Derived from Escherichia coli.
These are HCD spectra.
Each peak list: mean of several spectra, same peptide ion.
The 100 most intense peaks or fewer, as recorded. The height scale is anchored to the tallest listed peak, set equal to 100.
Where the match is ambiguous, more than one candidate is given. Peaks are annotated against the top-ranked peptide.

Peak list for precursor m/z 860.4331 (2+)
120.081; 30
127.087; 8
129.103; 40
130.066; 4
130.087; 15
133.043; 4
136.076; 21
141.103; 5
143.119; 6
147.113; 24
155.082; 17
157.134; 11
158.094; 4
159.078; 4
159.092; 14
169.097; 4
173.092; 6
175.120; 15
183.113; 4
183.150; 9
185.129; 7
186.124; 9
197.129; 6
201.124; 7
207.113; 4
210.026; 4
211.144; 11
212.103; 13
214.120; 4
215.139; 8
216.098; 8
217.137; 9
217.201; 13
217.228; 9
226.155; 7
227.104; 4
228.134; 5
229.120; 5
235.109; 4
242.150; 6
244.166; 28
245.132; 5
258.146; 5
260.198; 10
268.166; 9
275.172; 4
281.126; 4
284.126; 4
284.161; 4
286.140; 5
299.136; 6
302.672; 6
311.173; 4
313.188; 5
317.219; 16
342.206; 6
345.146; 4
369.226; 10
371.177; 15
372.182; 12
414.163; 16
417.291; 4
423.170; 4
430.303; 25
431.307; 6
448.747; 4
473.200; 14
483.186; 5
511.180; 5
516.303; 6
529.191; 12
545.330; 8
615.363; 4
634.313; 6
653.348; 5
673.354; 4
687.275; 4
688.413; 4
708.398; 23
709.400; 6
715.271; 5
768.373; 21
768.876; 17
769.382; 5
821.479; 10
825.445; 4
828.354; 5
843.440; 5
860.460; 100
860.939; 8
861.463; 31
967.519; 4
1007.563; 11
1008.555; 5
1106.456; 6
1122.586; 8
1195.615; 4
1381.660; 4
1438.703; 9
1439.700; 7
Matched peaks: 147.11 is y1 +K; 260.20 is y2 +I; 317.22 is y3 +G; 430.30 is y4 +L; 545.33 is y5 +D; 708.40 is y6 +Y; 821.48 is y7 +I; 1007.56 is y8 +W; 1122.59 is y9 +D; 1381.66 is y12 +GSD; 768.37 is y14^2 +PG; 185.13 is b2 +LA; 129.10 is y1-H2O; 130.09 is y1-NH3; 157.13 is a2; 212.10 is int(PGG); 286.14 is int(DLG); 299.14 is int(PGGS); 414.16 is int(PGGSD); 529.19 is int(PGGSDD); 136.08 is imm(Y); 159.09 is imm(W); 431.31 is y4 13C; 709.40 is y6 13C; 768.88 is y14^2 13C; 769.38 is y14^2 13C2; 1008.56 is y8 13C
Proposed sequence: LAPGGSDDWIYDLGIK 99%
Calculated monoisotopic mass: 1718.8516 Da
Backbone bonds with an ion: 11 of 15
Stretches of unproven order: L1-A2, P3-G4, G5-D7